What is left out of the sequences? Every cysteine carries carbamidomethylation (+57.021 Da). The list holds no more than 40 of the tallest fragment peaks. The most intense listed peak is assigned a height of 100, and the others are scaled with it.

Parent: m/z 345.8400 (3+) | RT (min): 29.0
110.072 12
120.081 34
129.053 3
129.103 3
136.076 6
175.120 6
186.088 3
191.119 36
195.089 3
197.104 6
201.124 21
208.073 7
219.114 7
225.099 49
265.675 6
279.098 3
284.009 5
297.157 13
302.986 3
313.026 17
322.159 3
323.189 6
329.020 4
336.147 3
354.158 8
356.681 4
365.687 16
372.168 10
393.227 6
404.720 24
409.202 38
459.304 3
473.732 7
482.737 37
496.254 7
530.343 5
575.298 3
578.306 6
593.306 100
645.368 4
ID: AFSHPSSFR (confidence 99%)
Mods: none
Elemental formula: C47H66N14O13
Precursor error: +4.6 ppm
From protein: Zinc finger protein 555 (ZNF555, Q8NEP9)
Marked peaks: y5 at 593.306 | int. SH at 225.099 | y7++ at 409.202 | y8++ at 482.737 | a2 at 191.119 | imm(F) at 120.081 | y6++ at 365.687 | y5++ at 297.157 | imm(H) at 110.072 | int. FSH at 372.168 | int. FSH-H2O at 354.158 | y8-H2O++ at 473.732 | b2 at 219.114 | y4 at 496.254 | int. SH-CO at 197.104 | y1 at 175.120 | y6-H2O++ at 356.681 | y5-H2O at 575.298 | y8+++ at 322.159

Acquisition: Source species: Homo sapiens. The proteins underwent trypsin digestion. Fragmentation | HCD.